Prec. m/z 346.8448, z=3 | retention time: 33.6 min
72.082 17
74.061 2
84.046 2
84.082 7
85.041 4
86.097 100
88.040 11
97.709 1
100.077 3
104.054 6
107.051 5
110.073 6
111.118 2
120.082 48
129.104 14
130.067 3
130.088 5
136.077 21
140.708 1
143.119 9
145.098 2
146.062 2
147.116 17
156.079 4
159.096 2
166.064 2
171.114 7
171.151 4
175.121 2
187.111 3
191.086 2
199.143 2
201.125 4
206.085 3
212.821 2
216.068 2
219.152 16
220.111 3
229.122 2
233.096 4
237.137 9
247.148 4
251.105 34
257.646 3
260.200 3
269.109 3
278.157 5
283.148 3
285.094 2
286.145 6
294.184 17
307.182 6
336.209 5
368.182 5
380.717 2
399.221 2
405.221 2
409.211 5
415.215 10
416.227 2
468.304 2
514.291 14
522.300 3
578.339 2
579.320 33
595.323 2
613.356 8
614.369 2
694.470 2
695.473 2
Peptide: DYFVVHMK
Est. probability: 95%
Modifications: none; Elemental formula: C49H71N11O12S; Calculated mass: 1037.5004 Da; Mass error: +11.7 ppm; Explained intensity: 45%; Backbone bonds with an ion: 6 of 7; Organism: Homo sapiens; Precursor neutral mass: 1037.513 Da
Peak identities: 147.12 is y1, 74.06 is y1^2, 278.16 is y2, 415.22 is y3, 514.29 is y4, 257.65 is y4^2, 613.36 is y5, 307.18 is y5^2, 380.72 is y6^2, 129.10 is y1-H2O, 130.09 is y1-NH3, 88.04 is a1, 251.11 is a2, 336.21 is VVH internal, 368.18 is VHM internal, 72.08 is V immonium, 84.08 is K-NH3 immonium, 104.05 is M immonium, 110.07 is H immonium, 120.08 is F immonium, 136.08 is Y immonium

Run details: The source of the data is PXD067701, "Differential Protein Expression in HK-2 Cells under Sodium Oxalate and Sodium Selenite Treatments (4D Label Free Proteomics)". Material from Homo sapiens was analysed. Sample conditions: strain: HK-2; material: cells. Digestion enzyme: trypsin. Precursors were fragmented using HCD; instrument: Q Exactive.